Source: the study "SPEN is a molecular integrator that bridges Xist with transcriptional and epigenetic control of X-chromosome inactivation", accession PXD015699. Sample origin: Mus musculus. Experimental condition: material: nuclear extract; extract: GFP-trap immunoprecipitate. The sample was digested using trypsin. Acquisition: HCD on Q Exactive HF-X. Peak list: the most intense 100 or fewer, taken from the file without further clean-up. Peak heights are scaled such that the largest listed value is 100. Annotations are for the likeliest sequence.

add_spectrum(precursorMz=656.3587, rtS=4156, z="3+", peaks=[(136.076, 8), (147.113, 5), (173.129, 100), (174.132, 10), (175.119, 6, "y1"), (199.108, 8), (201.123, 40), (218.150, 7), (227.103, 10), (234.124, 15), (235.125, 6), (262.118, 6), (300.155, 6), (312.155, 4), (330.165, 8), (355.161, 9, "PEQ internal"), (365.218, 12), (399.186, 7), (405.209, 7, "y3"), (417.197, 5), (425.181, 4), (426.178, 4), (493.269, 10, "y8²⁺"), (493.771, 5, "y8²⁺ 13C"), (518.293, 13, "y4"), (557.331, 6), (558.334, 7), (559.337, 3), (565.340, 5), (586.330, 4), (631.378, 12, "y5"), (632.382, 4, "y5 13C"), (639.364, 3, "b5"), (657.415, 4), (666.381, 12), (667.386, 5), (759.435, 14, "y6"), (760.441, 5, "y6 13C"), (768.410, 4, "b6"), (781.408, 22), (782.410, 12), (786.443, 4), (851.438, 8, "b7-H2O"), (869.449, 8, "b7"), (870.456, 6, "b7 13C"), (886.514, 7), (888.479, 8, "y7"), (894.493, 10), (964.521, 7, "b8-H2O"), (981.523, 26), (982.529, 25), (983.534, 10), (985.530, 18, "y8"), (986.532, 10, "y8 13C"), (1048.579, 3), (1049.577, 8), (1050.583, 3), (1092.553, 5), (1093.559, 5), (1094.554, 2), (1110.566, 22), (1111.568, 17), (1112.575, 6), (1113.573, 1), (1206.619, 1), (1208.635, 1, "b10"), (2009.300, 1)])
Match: FLLHQETLPEQLLTER - 99%
Mods: none | Formula: C89H143N23O27 | Mass error: +1.0 ppm | Bond coverage: 10 of 15 | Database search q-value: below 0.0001 | Source protein: Nuclear pore complex protein Nup133 (Nup133, Q8R0G9) | Protein positions: 1000-1015
Another precursor seems to contribute: SLESLDTSLFAK (2+, m/z 655.84): 147.113 y1, 201.123 b2, 218.150 y2, 330.165 b3, 365.218 y3, 417.197 b4, 666.381 y6, 781.408 y7, 894.493 y8, 981.523 y9, 1110.566 y10